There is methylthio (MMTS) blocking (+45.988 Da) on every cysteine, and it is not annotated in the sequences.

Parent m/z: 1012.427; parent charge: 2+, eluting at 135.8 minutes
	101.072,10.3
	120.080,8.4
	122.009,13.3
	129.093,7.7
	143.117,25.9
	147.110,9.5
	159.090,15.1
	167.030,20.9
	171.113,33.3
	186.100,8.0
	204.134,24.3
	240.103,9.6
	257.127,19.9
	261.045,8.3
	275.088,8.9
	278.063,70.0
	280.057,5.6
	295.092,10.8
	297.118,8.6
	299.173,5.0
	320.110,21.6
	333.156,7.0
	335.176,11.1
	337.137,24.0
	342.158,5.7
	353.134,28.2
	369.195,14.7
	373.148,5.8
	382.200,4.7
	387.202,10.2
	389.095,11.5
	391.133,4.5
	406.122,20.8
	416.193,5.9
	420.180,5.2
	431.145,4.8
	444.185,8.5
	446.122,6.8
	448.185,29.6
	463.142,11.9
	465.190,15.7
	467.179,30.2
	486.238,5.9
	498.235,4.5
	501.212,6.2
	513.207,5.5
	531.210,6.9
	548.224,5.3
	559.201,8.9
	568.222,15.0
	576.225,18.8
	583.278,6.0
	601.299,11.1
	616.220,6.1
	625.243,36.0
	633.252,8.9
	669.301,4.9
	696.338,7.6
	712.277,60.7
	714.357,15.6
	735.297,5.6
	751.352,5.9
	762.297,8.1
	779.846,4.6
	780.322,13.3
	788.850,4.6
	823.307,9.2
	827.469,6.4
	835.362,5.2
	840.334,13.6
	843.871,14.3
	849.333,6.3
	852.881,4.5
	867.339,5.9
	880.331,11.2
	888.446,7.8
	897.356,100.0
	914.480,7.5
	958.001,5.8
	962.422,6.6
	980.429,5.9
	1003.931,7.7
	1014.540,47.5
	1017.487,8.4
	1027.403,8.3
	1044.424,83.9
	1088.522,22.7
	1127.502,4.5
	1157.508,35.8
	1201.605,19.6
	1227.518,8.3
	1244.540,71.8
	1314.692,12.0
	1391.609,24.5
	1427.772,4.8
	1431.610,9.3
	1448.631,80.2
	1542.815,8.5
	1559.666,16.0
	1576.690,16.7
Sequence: GLCQQGFSLFGQSGTNCGK (prob. 99%)
Modifications: only the fixed ones; Elemental formula: C83H130N24O27S4; Calculated mass: 2022.8420 Da; Matched intensity: 65%; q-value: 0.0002; From protein: Sushi domain-containing protein (HPBE_LOCUS2544, A0A183F8Q1); Protein positions: 47-65; Taxon: Heligmosomoides polygyrus; Measured neutral mass: 2022.839 Da; Residues the ladder does not order: G1-L2
Fragment annotation: 101.072 (imm. Q); 120.080 (imm. F); 143.117 (a2); 147.110 (y1); 171.113 (b2); 204.134 (y2); 257.127 (internal-QQ); 278.063 (internal-CQ); 320.110 (b3); 333.156 (internal-QGF); 353.134 (y3); 406.122 (internal-CQQ); 431.145 (b4-NH3); 463.142 (internal-CQQG); 467.179 (y4); 559.201 (b5-NH3); 568.222 (y5); 576.225 (b5); 616.220 (b6-NH3); 625.243 (y6); 633.252 (b6); 712.277 (y7); 779.846 (y15-H2O++); 780.322 (b7); 788.850 (y15++); 823.307 (y8-NH3); 840.334 (y8); 843.871 (y16-H2O++); 849.333 (b8-H2O); 852.881 (y16++); 880.331 (y9-NH3); 897.356 (y9); 962.422 (b9-H2O); 980.429 (b9); 1027.403 (y10-NH3); 1044.424 (y10); 1127.502 (b10); 1157.508 (y11); 1227.518 (y12-NH3); 1244.540 (y12); 1391.609 (y13); 1431.610 (y14-NH3); 1448.631 (y14); 1559.666 (y15-NH3); 1576.690 (y15)

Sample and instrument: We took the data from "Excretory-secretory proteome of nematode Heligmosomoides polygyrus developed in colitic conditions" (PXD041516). This one is from Heligmosomoides polygyrus bakeri. The study compares the excretory-secretory proteins of Heligmosomoides polygyrus bakeri fourth-stage larvae, males and females, that developed in mice with dextran sulphate sodium-induced colitis or in untreated control mice. Larvae were collected six days after infection, cultured by sex, and their secreted proteins identified by LC-MS/MS. Sample conditions: material: excretory-secretory products; time: L4 stage (6 days post infection). Cleavage enzyme: trypsin. Acquisition instrument: LTQ Orbitrap Elite.